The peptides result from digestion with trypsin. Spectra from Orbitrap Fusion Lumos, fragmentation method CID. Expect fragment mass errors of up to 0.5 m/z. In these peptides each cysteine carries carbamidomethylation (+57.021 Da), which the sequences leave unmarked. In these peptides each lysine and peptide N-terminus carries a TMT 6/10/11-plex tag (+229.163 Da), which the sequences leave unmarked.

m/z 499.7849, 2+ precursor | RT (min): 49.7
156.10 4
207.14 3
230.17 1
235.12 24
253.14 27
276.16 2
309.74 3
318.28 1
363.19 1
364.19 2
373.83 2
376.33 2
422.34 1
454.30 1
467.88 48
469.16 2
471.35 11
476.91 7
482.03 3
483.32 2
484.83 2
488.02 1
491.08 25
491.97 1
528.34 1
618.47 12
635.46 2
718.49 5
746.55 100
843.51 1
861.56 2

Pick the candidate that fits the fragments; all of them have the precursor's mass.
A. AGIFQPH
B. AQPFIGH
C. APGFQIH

Answer: A

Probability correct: 98%
Annotated peaks: 156.10: y1; 235.12: y2-H2O; 253.14: y2; 363.19: y3-H2O; 471.35: b3; 491.08: precursor-H2O 2+; 618.47: b4; 718.49: a5; 746.55: b5; 843.51: b6